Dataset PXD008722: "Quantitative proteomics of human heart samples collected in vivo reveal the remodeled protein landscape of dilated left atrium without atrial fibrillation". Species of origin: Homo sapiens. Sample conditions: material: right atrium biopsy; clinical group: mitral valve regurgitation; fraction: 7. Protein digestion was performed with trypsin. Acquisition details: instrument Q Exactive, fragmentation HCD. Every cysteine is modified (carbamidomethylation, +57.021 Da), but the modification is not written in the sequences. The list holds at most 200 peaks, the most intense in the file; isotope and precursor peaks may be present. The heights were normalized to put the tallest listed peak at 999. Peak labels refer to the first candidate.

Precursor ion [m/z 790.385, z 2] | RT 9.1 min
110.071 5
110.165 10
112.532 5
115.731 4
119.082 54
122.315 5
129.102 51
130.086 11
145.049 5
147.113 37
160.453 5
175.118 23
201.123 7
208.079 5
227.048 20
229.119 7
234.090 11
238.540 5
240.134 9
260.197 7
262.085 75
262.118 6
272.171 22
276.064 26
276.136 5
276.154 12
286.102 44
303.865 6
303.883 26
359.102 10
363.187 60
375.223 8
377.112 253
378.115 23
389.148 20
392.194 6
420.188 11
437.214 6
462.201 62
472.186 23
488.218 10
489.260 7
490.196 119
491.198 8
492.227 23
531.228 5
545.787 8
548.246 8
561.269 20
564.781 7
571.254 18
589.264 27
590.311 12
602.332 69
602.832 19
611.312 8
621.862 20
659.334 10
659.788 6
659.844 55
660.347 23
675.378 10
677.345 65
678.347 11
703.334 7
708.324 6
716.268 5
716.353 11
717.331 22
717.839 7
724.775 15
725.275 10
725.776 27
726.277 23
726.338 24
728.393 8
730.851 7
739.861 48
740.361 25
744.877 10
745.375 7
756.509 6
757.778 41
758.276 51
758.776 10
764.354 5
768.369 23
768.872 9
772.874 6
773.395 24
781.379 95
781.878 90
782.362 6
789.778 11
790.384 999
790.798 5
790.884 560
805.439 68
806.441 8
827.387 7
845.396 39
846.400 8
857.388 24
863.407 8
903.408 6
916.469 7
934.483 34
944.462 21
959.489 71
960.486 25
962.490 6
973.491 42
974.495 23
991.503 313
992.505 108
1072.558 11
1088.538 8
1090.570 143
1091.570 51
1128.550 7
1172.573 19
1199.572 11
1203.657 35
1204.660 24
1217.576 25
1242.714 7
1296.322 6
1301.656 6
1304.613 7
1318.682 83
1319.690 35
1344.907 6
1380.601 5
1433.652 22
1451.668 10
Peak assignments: y1-H2O = 129.102, y1-NH3 = 130.086, y1 = 147.113, int DL-CO = 201.123, int DL = 229.119, a2 = 234.090, b2 = 262.085, int CD = 276.064, y2 = 276.154, b3-H2O = 359.102, y3 = 363.187, b3 = 377.112, b3 iso1 = 378.115, int CDL = 389.148, a4 = 462.201, b4-H2O = 472.186, int CDLV = 488.218, b4 = 490.196, b4 iso1 = 491.198, y4 = 492.227, y10^2+ = 545.787, a5 = 561.269, b5-H2O = 571.254, b5 = 589.264, y11^2+ = 602.332, y11^2+ iso1 = 602.832, y6-H2O = 659.334, y12^2+ = 659.844, y12^2+ iso1 = 660.347, y6 = 677.345, y6 iso1 = 678.347, b13-H2O^2+ = 708.324, b13^2+ = 717.331, b13^2+ iso1 = 717.839, y13-H2O^2+ = 730.851, y13^2+ = 739.861, y13^2+ iso1 = 740.361, prec-H2O^2+ = 781.379, prec-H2O^2+ iso1 = 781.878, prec^2+ = 790.384, prec^2+ iso1 = 790.884, y7 = 805.439, y7 iso1 = 806.441, y8-H2O = 916.469, y8 = 934.483, y9-H2O = 973.491, y9-H2O iso1 = 974.495, y9 = 991.503, y9 iso1 = 992.505, y10-H2O = 1072.558, b10 = 1088.538, y10 = 1090.570, y10 iso1 = 1091.570, b11-H2O = 1199.572, y11 = 1203.657, y11 iso1 = 1204.660, b11 = 1217.576, y12-NH3 = 1301.656, b12 = 1304.613, y12 = 1318.682, y12 iso1 = 1319.690, b13 = 1433.652
Candidates:
- TCDLVGEKGKESEK (0.99)
Chemical formula: C64H110N18O26S; Calculated mass: 1578.7559 Da; Share of listed intensity explained: 80%; Bond coverage: 12 of 13; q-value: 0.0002; Measured neutral mass: 1578.755 Da; Residues the ladder does not order: G9-K10